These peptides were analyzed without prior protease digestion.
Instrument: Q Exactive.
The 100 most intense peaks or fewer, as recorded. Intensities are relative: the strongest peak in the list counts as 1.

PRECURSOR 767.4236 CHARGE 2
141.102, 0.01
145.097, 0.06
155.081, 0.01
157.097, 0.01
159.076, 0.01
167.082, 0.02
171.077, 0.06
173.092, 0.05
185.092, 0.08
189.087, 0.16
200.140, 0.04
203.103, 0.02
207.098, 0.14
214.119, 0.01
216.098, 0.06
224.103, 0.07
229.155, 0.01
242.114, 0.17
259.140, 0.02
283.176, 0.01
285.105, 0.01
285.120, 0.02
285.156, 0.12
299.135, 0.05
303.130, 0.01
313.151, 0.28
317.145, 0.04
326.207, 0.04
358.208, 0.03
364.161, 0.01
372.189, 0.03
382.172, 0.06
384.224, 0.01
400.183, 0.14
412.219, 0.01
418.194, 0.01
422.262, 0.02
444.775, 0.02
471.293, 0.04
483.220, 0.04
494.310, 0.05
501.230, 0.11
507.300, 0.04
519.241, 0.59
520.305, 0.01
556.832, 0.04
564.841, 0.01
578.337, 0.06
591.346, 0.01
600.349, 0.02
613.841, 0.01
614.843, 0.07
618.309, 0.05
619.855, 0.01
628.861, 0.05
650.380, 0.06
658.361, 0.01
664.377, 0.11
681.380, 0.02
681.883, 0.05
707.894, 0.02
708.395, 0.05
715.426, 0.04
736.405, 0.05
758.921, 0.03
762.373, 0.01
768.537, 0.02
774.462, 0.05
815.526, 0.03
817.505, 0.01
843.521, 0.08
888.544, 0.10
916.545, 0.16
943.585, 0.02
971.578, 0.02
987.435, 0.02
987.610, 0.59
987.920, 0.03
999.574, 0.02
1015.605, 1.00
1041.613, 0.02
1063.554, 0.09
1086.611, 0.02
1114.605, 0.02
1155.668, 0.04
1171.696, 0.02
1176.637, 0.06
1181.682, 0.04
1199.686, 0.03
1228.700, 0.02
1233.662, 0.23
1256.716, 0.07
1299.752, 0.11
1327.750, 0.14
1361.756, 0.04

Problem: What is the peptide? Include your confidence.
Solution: TAKGLFRAAVPSGAST - 99%

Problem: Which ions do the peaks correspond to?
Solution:
207.098 y(2) +ST
519.241 y(6)
618.309 y(7) +V
1063.554 y(11)
1176.637 y(12) +L
1233.662 y(13) +G
1361.756 y(14) +K
681.380 y(14)(2+)
173.092 b(2) +TA
358.208 b(4) +KG
471.293 b(5) +L
774.462 b(7) +FR
916.545 b(9) +AA
1015.605 b(10) +V
556.832 b(11)(2+) +P
1199.686 b(12) +S
600.349 b(12)(2+)
1256.716 b(13) +G
628.861 b(13)(2+)
1327.750 b(14) +A
664.377 b(14)(2+)
707.894 b(15)(2+) +S
189.087 y(2)-18
317.145 y(4)-18
501.230 y(6)-18
155.081 b(2)-18
283.176 b(3)-18
1181.682 b(12)-18
591.346 b(12)-18(2+)
619.855 b(13)-18(2+)
145.097 a(2)
888.544 a(9)
987.610 a(10)
1171.696 a(12)
1299.752 a(14)
157.097 internal PS-28
159.076 internal AS
167.082 internal PS-18
185.092 internal PS
200.140 internal AK
216.098 internal SGA
224.103 internal PSG-18
242.114 internal PSG
303.130 internal SGAS
313.151 internal PSGA
400.183 internal PSGAS

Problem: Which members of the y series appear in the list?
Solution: y2, y6, y7, y11, y12, y13 and y14.

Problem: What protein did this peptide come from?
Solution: Gamma-enolase (Eno2, P17183, Mus musculus), residues 26 to 41; it is shared, with other genes numbering 2.

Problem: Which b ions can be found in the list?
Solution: b2, b4, b5, b7, b9, b10, b11, b12, b13, b14 and b15.